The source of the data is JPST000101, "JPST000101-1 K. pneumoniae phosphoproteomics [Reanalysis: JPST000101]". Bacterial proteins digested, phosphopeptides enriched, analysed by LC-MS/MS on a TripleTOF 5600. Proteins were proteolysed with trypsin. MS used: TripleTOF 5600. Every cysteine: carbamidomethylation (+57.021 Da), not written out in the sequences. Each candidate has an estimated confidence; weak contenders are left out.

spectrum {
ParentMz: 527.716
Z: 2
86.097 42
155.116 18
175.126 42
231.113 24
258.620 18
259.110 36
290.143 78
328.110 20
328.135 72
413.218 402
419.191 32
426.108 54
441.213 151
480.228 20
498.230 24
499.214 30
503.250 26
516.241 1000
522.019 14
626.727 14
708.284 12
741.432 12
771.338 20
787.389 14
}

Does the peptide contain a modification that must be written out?
Yes. The peptide carries the following: cyclisation to pyroglutamate on the N-terminus and phosphorylation on S3.

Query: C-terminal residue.
Arginine, R.

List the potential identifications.
[Gln->pyro-Glu]-QFS[Phospho]IPEDR
Probability: 0.99
Other contenders: none

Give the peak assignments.
  86.097 immonium L/I
  231.113 a2
  258.620 y4^2
  259.110 b2
  290.143 y2
  328.135 b3-98
  419.191 y3
  426.108 b3
  441.213 b4-98
  498.230 y4-18
  499.214 y4-17
  516.241 y4

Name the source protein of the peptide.
Universal stress protein F (uspF, A0A377WHB3), residues 78 to 85.

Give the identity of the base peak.
m/z 516.241 = y4; the last 4 residues (PEDR), charge 1+.

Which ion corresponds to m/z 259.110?
The ion at m/z 259.110 is b2, corresponding to the first 2 residues (QF), charge 1+.